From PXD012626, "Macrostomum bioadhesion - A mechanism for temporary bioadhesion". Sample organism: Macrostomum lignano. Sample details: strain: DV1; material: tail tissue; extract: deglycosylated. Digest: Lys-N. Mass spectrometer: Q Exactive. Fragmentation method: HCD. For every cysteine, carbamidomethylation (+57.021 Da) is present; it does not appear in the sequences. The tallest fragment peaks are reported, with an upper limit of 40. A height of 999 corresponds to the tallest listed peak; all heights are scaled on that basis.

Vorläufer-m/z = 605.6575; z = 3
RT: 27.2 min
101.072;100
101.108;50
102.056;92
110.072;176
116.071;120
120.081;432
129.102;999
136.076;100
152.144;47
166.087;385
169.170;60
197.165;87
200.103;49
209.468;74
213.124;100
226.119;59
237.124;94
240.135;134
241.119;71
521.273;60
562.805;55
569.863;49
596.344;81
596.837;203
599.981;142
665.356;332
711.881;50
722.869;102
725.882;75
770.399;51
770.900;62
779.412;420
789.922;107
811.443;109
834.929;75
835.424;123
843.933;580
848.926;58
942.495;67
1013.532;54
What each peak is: 166.09 is y1 +F, 237.12 is y2 +A, 665.36 is y12 2+, 722.87 is y13 2+ +D, 779.41 is y14 2+ +L, 843.93 is y15 2+ +E, 770.40 is b7, 789.92 is b14 2+, 770.90 is y14-NH3 2+, 834.93 is y15-H2O 2+, 835.42 is y15-NH3 2+, 240.14 is b2-H2O, 241.12 is b2-NH3, 101.11 is a1, 599.98 is p-NH3 3+, 200.10 is internal AQ, 101.07 is immonium Q, 102.06 is immonium E, 120.08 is immonium F
Call: KELDANVRRPAEAQAF (high)
Modifications: none
Error: +3.9 ppm
Bonds covered: 7 of 15
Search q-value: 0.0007
Neutral mass: 1813.951 Da